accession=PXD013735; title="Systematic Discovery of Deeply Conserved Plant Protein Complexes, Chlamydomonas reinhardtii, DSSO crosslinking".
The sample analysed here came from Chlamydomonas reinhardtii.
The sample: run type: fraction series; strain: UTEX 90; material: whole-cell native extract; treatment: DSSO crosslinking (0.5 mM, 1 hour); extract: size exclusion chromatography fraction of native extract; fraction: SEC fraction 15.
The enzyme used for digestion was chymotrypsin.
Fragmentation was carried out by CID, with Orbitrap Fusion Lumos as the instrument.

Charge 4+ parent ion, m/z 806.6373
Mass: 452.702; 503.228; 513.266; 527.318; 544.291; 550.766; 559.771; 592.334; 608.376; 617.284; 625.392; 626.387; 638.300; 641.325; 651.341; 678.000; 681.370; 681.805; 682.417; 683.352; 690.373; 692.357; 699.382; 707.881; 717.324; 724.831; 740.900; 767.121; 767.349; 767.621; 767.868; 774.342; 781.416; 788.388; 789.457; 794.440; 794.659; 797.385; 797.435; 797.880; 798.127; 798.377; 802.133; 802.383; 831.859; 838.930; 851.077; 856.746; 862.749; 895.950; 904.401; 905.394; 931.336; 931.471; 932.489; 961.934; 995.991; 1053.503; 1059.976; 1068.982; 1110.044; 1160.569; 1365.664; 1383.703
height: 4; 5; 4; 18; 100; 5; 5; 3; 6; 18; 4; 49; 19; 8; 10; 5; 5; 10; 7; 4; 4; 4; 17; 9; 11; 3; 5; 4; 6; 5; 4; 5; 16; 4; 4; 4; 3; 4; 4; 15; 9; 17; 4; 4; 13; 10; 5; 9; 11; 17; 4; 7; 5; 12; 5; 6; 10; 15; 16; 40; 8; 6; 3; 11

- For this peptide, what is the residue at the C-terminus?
  Phenylalanine (F).

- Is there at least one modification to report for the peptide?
  No modification to report.

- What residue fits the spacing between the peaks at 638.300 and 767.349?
  With a residue mass of 129.043, glutamate (E) matches the gap of 129.049.

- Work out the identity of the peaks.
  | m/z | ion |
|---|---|
| 544.291 | y(10) 2+ |
| 651.341 | y(12) 2+ |
| 707.881 | y(13) 2+ |
| 781.416 | y(14) 2+ |
| 838.930 | y(15) 2+ |
| 895.950 | y(16) 2+ |
| 931.471 | y(17) 2+ |
| 995.991 | y(18) 2+ |
| 1053.503 | y(19) 2+ |
| 1110.044 | y(20) 2+ |
| 1160.569 | y(21) 2+ |
| 862.749 | y(23) 3+ |
| 767.121 | y(27) 4+ |
| 638.300 | b(6) |
| 767.349 | b(7) |
| 904.401 | b(8) |
| 452.702 | b(8) 2+ |
| 503.228 | b(9) 2+ |
| 559.771 | b(10) 2+ |
| 617.284 | b(11) 2+ |
| 681.805 | b(12) 2+ |
| 717.324 | b(13) 2+ |
| 774.342 | b(14) 2+ |
| 831.859 | b(15) 2+ |
| 905.394 | b(16) 2+ |
| 961.934 | b(17) 2+ |
| 1068.982 | b(19) 2+ |
| 550.766 | b(10)-H2O 2+ |
| 1059.976 | b(19)-H2O 2+ |
| 802.133 | parent-H2O 4+ |
| 802.383 | parent-NH3 4+ |

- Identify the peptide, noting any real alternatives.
  SAHARDEHTLDEANDFIVDPAARAANRNF (secure, 99%)